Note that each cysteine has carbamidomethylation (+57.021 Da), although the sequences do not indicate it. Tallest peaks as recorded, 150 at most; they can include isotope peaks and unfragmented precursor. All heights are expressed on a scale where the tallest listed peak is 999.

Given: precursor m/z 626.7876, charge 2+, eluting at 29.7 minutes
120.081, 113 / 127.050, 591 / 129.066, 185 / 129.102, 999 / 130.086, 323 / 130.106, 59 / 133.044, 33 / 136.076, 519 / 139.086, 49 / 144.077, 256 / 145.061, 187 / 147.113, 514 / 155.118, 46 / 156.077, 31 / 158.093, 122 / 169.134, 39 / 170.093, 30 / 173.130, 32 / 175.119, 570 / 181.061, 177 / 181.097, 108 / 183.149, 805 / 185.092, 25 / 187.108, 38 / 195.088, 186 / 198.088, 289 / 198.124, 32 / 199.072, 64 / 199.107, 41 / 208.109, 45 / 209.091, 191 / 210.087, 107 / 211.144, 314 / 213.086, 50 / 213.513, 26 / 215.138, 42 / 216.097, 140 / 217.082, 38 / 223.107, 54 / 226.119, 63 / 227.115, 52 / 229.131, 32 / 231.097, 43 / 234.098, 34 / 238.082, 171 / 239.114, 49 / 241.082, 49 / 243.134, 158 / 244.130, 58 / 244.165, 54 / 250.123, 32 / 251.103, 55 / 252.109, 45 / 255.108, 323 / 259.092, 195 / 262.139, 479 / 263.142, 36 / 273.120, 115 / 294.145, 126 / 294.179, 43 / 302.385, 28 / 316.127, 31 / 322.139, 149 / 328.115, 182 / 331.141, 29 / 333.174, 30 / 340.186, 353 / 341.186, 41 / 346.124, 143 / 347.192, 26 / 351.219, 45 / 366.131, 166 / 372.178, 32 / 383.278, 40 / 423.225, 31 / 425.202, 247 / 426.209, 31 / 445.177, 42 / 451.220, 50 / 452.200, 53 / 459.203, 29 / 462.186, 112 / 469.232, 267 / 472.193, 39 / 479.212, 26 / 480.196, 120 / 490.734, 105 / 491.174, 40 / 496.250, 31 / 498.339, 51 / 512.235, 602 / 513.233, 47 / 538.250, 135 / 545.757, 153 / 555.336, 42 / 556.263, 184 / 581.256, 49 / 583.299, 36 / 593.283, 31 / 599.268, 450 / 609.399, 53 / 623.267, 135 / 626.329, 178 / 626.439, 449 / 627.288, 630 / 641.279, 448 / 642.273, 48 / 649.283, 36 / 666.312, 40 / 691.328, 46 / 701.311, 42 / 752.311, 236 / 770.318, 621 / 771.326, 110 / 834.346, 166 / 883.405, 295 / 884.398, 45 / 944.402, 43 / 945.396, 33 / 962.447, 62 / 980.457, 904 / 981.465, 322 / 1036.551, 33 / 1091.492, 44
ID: GSQPIEESYDK
Probability: 99%
Lower-ranked matches: n/a
PTMs: none
Chemical formula: C53H81N13O22
Calculated monoisotopic mass: 1251.5619 Da
Precursor mass error: -1.0 ppm
Share of listed intensity explained: 65%
Backbone bonds with an ion: 9 of 10
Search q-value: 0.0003
Source protein: NADH oxidase (TDE_0096, Q73RJ2)
Position in protein: 96-106
Taxon: Treponema denticola
Precursor neutral mass: 1251.561 Da
Stretches of unproven order: G1-S2
Explained peaks: 147.113 is y1+, 262.139 is y2+, 425.202 is y3+, 512.235 is y4+, 641.279 is y5+, 770.318 is y6+, 883.405 is y7+, 980.457 is y8+, 490.734 is y8++, 145.061 is b2+, 273.120 is b3+, 129.102 is y1-H2O+, 130.086 is y1-NH3+, 244.130 is y2-H2O+, 623.267 is y5-H2O+, 752.311 is y6-H2O+, 962.447 is y8-H2O+, 1091.492 is y9-NH3+, 545.757 is y9-H2O++, 127.050 is b2-H2O+, 255.108 is b3-H2O+, 183.149 is internal PI-CO, 198.088 is internal SQ-H2O, 198.124 is internal QP-CO, 199.072 is internal ES-H2O, 211.144 is internal PI, 215.138 is internal IE-CO, 216.097 is internal SQ, 217.082 is internal ES, 223.107 is internal SY-CO, 226.119 is internal QP, 231.097 is internal EE-CO, 241.082 is internal EE-H2O, 243.134 is internal IE, 251.103 is internal SY, 259.092 is internal EE, 328.115 is internal EES-H2O, 340.186 is internal PIE, 346.124 is internal EES, 366.131 is internal SYD, 372.178 is internal IEE, 469.232 is internal PIEE, 556.263 is internal PIEES, 136.076 is immonium Y, 130.106 is y1-H2O+ isotope, 263.142 is y2+ isotope, 341.186 is internal PIE isotope, 426.209 is y3+ isotope, 513.233 is y4+ isotope, 771.326 is y6+ isotope, 981.465 is y8+ isotope

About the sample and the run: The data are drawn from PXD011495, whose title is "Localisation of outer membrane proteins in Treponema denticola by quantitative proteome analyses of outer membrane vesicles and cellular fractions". Sample from Treponema denticola ATCC 35405. The sample: strain: ATCC 35405. Protein cleavage by trypsin. Measured on Q Exactive.